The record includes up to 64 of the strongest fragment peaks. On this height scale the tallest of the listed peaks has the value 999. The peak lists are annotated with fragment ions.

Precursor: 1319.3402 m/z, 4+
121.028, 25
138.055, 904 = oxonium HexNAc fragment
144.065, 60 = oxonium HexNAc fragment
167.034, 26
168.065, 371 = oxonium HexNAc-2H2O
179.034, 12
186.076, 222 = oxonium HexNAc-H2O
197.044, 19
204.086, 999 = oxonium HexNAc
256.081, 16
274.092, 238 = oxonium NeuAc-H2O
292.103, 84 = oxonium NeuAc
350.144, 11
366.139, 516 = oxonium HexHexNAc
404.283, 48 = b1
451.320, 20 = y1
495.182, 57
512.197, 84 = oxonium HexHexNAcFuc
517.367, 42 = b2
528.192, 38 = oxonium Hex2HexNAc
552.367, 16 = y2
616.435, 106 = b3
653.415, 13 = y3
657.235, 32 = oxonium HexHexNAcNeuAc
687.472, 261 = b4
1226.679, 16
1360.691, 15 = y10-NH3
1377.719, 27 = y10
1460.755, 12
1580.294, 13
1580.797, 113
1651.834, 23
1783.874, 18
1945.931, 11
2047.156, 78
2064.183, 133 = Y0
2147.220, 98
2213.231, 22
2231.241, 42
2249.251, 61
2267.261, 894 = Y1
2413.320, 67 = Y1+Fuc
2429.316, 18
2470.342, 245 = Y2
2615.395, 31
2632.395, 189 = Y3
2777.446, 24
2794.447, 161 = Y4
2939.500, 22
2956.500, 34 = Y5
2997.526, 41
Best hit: (+304.21)-VLVAPPSEEAN(+3210.14)TTK(+304.21)
Confidence: high, 90%
PTMs: a TMTpro tag on the N-terminus, an N-glycan of composition HexNAc6Hex6Fuc1NeuAc3 on N11 and a TMTpro tag on K14
Calculated mass: 5273.3133 Da
Precursor mass error: +3.5 ppm
Intensity explained: 88%
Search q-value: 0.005
Observed mass: 5273.332 Da

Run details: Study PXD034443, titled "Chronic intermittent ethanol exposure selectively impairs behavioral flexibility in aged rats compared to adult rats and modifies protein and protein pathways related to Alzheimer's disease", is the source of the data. This one is from Rattus norvegicus. Sample conditions: material: hippocampus; time: young adult (8 weeks old at start); tmt mix: ethanol gavage and water gavage rats; fraction: 22. The protease used was trypsin. Acquisition was done on Q Exactive HF.